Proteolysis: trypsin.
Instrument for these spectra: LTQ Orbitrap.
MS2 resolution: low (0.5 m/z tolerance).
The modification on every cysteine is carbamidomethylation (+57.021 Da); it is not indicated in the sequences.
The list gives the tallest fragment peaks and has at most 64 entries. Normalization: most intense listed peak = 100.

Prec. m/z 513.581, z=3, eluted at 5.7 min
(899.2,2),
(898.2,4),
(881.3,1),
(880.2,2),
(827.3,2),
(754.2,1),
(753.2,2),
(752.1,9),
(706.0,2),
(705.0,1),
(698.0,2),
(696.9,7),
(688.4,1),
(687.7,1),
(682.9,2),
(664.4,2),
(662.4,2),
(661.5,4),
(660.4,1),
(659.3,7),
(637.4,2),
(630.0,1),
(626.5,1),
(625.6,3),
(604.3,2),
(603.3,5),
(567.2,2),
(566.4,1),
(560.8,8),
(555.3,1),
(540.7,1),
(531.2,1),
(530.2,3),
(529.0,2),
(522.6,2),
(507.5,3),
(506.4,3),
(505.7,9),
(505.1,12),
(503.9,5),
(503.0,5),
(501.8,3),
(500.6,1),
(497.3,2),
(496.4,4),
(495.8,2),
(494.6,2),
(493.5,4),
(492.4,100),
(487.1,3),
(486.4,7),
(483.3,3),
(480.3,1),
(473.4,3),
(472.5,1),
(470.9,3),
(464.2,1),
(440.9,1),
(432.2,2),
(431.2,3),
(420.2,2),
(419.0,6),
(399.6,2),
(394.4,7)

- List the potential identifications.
  M[Oxidation]RDM[Oxidation]ADKEVAAAAK, very strong

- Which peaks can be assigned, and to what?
  y8²⁺ 394.4; b3 419.0; b3 13C 420.2; y5 431.2; b8²⁺ 505.1; y6 530.2; y6 13C 531.2; y11²⁺ 560.8; y7 659.3; y7 13C 660.4; b6 752.1; b6 13C 753.2